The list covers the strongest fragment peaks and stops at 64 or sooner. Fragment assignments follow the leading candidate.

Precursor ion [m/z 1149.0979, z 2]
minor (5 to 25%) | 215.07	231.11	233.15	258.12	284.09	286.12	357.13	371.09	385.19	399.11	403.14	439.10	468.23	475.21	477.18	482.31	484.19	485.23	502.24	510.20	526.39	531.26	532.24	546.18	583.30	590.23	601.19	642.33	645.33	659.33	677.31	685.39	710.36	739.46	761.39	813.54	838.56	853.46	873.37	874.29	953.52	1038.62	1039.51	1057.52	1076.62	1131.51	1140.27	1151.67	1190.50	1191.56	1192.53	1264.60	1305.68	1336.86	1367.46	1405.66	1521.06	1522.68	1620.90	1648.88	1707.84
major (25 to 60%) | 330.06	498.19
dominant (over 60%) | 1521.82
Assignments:
  1521.82 y14
  330.06 b3
  1038.62 y10
  477.18 b4
  1140.27 precursor-H2O^2
  482.31 y4
  739.46 y7
  1264.60 y12
  659.33 b6-H2O
  853.46 y8
  1151.67 y11
  1620.90 y15
  761.39 y14^2
  873.37 b8
  677.31 b6
  1707.84 y16
  1522.68 y14+i
  1039.51 y10+i
  590.23 b5
  231.11 b2
Suggested sequence: DDVFLSVPC(cam)ILGQNGISDLVK(+8) (confidence 0.99)
Modified residues: carbamidomethylation on C9 and a heavy SILAC label on K21
Intensity explained: 46%
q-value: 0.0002
Organism: Homo sapiens
Precursor neutral mass: 2296.181 Da

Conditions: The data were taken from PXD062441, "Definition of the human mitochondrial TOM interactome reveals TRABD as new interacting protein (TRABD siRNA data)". Sample origin: Homo sapiens. Peptides were produced with trypsin as the protease. Instrument and fragmentation method: Orbitrap Ascend, HCD. Fragment m/z values are accurate only to about 0.5.